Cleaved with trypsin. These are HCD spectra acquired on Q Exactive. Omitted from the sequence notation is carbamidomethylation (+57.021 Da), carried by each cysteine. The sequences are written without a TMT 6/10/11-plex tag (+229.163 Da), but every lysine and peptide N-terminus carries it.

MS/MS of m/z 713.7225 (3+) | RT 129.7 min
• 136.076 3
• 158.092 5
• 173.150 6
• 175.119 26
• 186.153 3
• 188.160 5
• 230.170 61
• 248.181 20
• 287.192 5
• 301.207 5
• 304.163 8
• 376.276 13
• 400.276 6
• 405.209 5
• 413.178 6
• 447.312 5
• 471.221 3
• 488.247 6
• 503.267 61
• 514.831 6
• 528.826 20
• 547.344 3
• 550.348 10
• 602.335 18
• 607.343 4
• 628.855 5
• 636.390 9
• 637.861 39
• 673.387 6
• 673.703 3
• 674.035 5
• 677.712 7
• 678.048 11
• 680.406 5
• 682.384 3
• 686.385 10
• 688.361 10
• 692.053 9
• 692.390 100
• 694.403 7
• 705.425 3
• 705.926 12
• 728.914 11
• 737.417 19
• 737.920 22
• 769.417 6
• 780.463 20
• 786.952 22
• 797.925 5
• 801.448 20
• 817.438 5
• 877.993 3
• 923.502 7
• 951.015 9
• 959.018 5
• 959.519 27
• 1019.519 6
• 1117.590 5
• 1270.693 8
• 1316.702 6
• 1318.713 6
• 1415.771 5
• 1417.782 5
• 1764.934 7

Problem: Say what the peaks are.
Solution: 158.09 y1-NH3 | 175.12 y1 | 230.17 cleaved tag | 287.19 b1 | 304.16 y2 | 405.21 y3 | 488.25 y4-CH4SO | 503.27 b3 | 528.83 b6++ | 602.34 b4 | 628.86 b7-H2O++ | 637.86 b7++ | 673.39 internal PKW(+31.99) | 688.36 y6-CH4SO | 692.39 prec-CH4SO+++ | 694.40 b8++ | 728.91 b9-H2O++ | 737.42 y10-CH4SO++ | 737.92 b9++ | 769.42 y10++ | 801.45 y7-CH4SO | 1019.52 y8-CH4SO

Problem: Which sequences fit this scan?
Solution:
#1 GTDVPKW(+31.99)ISIM(+15.99)TER [0.90]

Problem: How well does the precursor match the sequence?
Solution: Calculated m/z 713.7222 implies an error of +0.4 ppm.

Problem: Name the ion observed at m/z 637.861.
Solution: Assignment for m/z 637.861: b7++, i.e. the first 7 residues (GTDVPKW), charge 2+.

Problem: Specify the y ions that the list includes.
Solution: y1, y2, y3 and y10.